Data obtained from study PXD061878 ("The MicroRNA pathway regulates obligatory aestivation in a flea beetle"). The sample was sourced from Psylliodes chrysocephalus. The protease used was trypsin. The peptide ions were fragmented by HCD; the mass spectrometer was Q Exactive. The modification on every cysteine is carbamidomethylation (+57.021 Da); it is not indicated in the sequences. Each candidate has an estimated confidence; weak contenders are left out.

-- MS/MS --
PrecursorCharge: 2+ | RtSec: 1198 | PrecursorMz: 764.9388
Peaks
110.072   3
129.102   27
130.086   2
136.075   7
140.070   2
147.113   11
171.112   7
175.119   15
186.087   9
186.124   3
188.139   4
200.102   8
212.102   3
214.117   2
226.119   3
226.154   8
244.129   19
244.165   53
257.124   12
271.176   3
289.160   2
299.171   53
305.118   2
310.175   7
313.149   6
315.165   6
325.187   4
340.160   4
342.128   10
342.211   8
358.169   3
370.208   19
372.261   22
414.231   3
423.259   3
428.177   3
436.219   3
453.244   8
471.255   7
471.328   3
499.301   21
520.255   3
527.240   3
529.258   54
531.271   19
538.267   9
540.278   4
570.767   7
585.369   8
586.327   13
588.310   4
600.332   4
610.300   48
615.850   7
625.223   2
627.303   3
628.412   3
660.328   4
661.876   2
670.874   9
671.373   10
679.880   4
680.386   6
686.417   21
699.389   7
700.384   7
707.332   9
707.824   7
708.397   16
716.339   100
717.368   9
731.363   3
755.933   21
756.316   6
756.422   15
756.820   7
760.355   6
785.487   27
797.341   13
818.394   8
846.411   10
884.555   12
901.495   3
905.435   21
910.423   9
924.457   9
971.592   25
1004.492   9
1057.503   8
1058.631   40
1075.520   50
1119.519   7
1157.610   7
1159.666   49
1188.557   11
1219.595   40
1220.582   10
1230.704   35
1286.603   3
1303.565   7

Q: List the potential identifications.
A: IGQATSSVVTNVKPK - 99%

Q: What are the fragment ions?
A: 129.102 = y1-H2O, 130.086 = y1-NH3, 147.113 = y1, 171.112 = b2, 186.087 = int. GQ, 186.124 = int. NV-CO, 200.102 = int. QA, 214.117 = int. NV, 226.154 = y2-H2O, 244.165 = y2, 257.124 = int. GQA, 271.176 = a3, 299.171 = b3, 315.165 = int. VTN, 342.211 = a4, 358.169 = int. GQAT, 370.208 = b4, 372.261 = y3, 414.231 = int. VVTN, 453.244 = b5-H2O, 471.255 = b5, 471.328 = y4, 540.278 = b6-H2O, 585.369 = y5, 615.850 = y12++, 627.303 = b7-H2O, 670.874 = y13-H2O++, 671.373 = y13-NH3++, 679.880 = y13++, 680.386 = y13++ iso1, 686.417 = y6, 699.389 = y14-H2O++, 708.397 = y14++, 755.933 = prec-H2O++, 756.422 = prec-NH3++, 785.487 = y7, 884.555 = y8, 971.592 = y9, 1157.610 = b12, 1159.666 = y11, 1230.704 = y12

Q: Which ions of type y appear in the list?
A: y1, y2, y3, y4, y5, y6, y7, y8, y9, y11, y12, y13 and y14.

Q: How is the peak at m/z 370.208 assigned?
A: m/z 370.208, ion b4, the first 4 residues (IGQA), charge 1+.

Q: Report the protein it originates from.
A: Titin (PSYICH_LOCUS13344, A0A9P0D1M7), residues 1885 to 1899.